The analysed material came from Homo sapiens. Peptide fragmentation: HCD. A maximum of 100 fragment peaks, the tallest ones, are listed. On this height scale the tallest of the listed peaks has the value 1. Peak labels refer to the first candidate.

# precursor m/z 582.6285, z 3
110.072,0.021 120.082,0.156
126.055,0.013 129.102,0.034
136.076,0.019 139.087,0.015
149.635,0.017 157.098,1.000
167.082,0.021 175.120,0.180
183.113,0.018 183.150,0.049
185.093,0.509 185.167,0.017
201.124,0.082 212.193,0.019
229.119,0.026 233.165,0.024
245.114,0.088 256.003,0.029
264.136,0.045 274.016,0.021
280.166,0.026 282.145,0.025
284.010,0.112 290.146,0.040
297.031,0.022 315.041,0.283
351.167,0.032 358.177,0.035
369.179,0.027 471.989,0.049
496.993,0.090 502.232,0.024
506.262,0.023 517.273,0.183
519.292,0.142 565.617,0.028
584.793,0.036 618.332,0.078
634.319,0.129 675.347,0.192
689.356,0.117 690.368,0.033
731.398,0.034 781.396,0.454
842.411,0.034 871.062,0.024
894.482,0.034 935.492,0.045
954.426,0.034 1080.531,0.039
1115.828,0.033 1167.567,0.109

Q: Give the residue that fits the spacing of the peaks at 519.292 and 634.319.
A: The gap is 115.027, which matches aspartate (D), residue mass 115.027.

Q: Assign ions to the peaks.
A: F immonium = 120.082 | a2 = 157.098 | b2-H2O = 167.082 | y1 = 175.120 | int LS-H2O = 183.113 | b2 = 185.093 | int LS = 201.124 | int LD = 229.119 | b3-H2O = 264.136 | b3 = 282.145 | y2 = 290.146 | b4-H2O = 351.167 | b4 = 369.179 | y4 = 519.292 | y5 = 634.319 | y12++ = 689.356 | y14++ = 781.396 | y7 = 894.482 | y9 = 1080.531 | y10 = 1167.567

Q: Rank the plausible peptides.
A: SPPSPLSGEFLDTKDR
Confidence: firm

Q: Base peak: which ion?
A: The ion a2 gives the peak at m/z 157.098; it corresponds to the first 2 residues (SP), charge 1+, minus CO.

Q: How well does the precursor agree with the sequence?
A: The calculated m/z equals 582.6283; accordingly, the error equals +0.3 ppm.

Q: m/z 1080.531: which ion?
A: The signal at m/z 1080.531 is annotated y9: the last 9 residues (GEFLDTKDR), charge 1+.

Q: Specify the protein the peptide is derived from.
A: Leukocyte immunoglobulin-like receptor subfamily B member 1 (LILRB1, Q8NHL6), residues 576 to 591; it is shared, with other genes numbering 1.